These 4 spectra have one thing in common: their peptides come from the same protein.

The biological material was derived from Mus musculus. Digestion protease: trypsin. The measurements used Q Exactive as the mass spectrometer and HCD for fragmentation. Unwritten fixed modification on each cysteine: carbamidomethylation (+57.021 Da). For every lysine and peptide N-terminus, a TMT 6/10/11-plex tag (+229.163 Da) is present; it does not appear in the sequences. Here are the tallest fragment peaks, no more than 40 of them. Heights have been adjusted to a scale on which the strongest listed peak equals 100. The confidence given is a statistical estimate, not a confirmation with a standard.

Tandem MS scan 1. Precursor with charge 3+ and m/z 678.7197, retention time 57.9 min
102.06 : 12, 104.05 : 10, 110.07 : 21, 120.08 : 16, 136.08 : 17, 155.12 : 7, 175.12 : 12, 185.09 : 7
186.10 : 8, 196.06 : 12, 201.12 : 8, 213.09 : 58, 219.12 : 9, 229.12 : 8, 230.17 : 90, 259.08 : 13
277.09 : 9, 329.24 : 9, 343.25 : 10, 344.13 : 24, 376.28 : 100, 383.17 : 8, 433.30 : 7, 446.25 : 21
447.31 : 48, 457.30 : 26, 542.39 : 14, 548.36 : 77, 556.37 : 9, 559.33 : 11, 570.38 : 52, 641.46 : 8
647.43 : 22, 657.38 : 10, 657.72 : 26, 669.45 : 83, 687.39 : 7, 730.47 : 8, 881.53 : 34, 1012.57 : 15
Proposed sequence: INIVPDMVEM(+15.99)VTAK
Conf.: confident, 98%
Annotated peaks:
* 376.28 = y1
* 447.31 = y2
* 548.36 = y3
* 647.43 = y4
* 343.25 = b1
* 457.30 = b2
* 570.38 = b3
* 669.45 = b4
* 881.53 = b6
* 1012.57 = b7
* 730.47 = y5-CH4SO
* 542.39 = a3
* 641.46 = a4
* 657.38 = parent-CH4SO 3+
* 185.09 = internal PD-CO
* 201.12 = internal VT
* 213.09 = internal PD
* 229.12 = internal VE
* 259.08 = internal EM(+15.99)-H2O
* 277.09 = internal EM(+15.99)
* 344.13 = internal PDM
* 102.06 = immonium E
* 104.05 = immonium M
* 230.17 = tag ion

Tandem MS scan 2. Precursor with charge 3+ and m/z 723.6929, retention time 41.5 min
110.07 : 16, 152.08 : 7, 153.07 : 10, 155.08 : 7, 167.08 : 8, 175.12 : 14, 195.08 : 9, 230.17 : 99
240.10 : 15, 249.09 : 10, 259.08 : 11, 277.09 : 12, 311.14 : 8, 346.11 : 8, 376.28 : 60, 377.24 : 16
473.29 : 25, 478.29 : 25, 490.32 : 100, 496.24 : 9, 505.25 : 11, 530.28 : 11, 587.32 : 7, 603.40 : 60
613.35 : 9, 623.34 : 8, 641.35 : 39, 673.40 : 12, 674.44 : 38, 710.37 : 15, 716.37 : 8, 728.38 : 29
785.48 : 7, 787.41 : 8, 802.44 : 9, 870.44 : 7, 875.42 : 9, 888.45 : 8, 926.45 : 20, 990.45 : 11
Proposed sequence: FTYSM(+15.99)DTM(+15.99)EQALNK
Conf.: confident, 99%
Annotated peaks:
* 376.28 = y1
* 490.32 = y2
* 603.40 = y3
* 674.44 = y4
* 377.24 = b1
* 478.29 = b2
* 641.35 = b3
* 728.38 = b4
* 875.42 = b5
* 990.45 = b6
* 473.29 = y2-NH3
* 785.48 = y5-NH3
* 623.34 = b3-H2O
* 710.37 = b4-H2O
* 926.45 = b6-CH4SO
* 613.35 = a3
* 249.09 = internal TM(+15.99)
* 259.08 = internal M(+15.99)E-H2O
* 277.09 = internal M(+15.99)E
* 230.17 = tag ion

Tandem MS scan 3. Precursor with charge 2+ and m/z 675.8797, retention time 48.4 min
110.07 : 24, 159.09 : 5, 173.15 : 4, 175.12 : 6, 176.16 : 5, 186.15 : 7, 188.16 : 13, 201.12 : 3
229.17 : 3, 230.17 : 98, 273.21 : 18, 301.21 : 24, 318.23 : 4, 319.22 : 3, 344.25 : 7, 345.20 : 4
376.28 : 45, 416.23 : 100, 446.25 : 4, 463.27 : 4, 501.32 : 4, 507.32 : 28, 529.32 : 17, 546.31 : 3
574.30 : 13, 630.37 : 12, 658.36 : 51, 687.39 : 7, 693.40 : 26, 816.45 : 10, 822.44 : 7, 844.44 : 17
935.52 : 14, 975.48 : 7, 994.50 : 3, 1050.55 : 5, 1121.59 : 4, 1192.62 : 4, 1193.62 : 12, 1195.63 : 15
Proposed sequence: ADLEWMK
Conf.: confident, 99%
Annotated peaks:
* 376.28 = y1
* 507.32 = y2
* 693.40 = y3
* 822.44 = y4
* 935.52 = y5
* 1050.55 = y6
* 301.21 = b1
* 416.23 = b2
* 529.32 = b3
* 658.36 = b4
* 844.44 = b5
* 975.48 = b6
* 273.21 = a1
* 501.32 = a3
* 630.37 = a4
* 816.45 = a5
* 159.09 = immonium W
* 230.17 = tag ion

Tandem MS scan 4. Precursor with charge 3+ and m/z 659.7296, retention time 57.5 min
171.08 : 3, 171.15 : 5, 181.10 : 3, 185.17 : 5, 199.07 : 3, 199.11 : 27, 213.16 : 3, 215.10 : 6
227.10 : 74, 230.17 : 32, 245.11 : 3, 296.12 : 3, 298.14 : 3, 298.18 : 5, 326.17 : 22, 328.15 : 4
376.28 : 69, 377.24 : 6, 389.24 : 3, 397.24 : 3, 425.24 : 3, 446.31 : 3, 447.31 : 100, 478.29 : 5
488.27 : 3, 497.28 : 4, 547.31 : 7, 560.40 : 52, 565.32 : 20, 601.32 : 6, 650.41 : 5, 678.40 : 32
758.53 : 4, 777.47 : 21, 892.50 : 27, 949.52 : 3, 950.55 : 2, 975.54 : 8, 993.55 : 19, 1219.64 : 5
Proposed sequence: FTSIVDTPEVVLAK
Conf.: confident, 99%
Annotated peaks:
* 376.28 = y1
* 447.31 = y2
* 560.40 = y3
* 758.53 = y5
* 377.24 = b1
* 478.29 = b2
* 565.32 = b3
* 678.40 = b4
* 777.47 = b5
* 892.50 = b6
* 993.55 = b7
* 1219.64 = b9
* 547.31 = b3-H2O
* 975.54 = b7-H2O
* 650.41 = a4
* 181.10 = internal TP-H2O
* 185.17 = internal IV-CO
* 199.11 = internal TP
* 213.16 = internal IV
* 215.10 = internal VD
* 227.10 = internal PE
* 326.17 = internal PEV
* 328.15 = internal TPE
* 425.24 = internal PEVV
* 230.17 = tag ion

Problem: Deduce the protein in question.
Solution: Nebulin (Neb, A0A571BF58).